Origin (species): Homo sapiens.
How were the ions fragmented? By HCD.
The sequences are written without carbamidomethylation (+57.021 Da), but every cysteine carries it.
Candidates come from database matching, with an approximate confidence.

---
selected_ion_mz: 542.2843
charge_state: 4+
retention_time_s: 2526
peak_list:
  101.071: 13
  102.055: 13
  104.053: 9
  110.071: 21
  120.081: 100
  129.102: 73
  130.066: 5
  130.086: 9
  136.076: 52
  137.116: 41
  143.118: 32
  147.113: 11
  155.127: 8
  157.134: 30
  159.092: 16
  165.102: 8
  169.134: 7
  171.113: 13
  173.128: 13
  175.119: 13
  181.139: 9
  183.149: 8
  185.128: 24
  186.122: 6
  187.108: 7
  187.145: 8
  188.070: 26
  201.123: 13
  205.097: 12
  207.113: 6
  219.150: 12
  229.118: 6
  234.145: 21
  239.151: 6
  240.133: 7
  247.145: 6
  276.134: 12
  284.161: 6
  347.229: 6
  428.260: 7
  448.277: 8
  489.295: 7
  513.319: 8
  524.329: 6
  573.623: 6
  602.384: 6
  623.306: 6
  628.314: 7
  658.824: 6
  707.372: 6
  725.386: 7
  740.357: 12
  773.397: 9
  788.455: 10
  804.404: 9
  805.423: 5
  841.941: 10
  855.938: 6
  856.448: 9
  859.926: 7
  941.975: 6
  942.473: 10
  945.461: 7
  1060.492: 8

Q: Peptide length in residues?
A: Residues: 19.

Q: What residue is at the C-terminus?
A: K, that is, lysine.

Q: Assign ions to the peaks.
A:
- y1, 147.113
- y2, 234.145
- y3, 347.229
- y4, 448.277
- y6, 725.386
- y8, 945.461
- y9, 1060.492
- y11^2+, 623.306
- y12^2+, 658.824
- y13^2+, 740.357
- y14^2+, 804.404
- y16^2+, 941.975
- y16^3+, 628.314
- b2, 185.128
- b15^2+, 859.926
- b15^3+, 573.623
- y1-18, 129.102
- y1-17, 130.086
- y6-18, 707.372
- a2, 157.134
- Imm-Q, 101.071
- Imm-F, 120.081
- Imm-Y, 136.076
- y16^2+ iso1, 942.473

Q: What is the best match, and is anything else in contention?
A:
- IAVFQKYAGKDGYNYTLSK 0.90

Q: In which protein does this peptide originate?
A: Protein S100-A11 (S100A11, P31949), residues 18 to 36.